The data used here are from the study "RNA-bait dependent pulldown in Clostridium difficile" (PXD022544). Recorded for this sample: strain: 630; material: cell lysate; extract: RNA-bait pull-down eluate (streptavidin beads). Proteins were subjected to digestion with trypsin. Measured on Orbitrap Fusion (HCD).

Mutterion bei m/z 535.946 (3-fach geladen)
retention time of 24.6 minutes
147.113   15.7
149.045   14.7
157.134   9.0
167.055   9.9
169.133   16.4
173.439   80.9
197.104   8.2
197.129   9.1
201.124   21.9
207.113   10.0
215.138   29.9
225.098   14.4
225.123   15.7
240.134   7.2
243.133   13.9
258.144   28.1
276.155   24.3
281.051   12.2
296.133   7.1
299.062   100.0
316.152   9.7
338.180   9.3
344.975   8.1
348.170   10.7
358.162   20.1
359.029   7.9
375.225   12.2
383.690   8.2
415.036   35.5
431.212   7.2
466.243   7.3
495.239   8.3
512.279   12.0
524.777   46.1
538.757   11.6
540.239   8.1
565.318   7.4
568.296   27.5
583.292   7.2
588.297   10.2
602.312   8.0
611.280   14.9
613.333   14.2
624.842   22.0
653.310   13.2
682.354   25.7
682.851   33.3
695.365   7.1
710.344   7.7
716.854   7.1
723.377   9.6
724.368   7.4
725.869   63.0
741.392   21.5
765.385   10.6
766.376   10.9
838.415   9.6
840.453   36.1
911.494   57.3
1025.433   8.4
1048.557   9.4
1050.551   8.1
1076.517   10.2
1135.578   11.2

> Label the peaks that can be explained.
mz,ion
147.113,y1+
276.155,y2+
375.225,y3+
512.279,y4+
613.333,y5+
741.392,y6+
840.453,y7+
911.494,y8+
1048.557,y9+
524.777,y9++
1135.578,y10+
568.296,y10++
624.842,y11++
682.354,y12++
725.869,y13++
243.133,b2+
358.162,b3+
348.170,b6++
766.376,b7+
383.690,b7++
258.144,y2-H2O+
723.377,y6-H2O+
724.368,y6-NH3+
716.854,y13-H2O++
225.123,b2-H2O+
1076.517,b10-H2O+
215.138,a2+
197.104,int SH-CO
201.124,int IS
225.098,int SH
296.133,int SHA
316.152,int SDI
338.180,int ISH
466.243,int VQTH
682.851,y12++ isotope

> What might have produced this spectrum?
* (+42.01)-LSDISHAVQTHVEK (prob. 85%)

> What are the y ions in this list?
y1, y2, y3, y4, y5, y6, y7, y8, y9, y10, y11, y12 and y13.

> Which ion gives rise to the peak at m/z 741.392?
The peak at m/z 741.392 comes from y6+, that is, the last 6 residues (QTHVEK), charge 1+.

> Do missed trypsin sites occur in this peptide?
None present.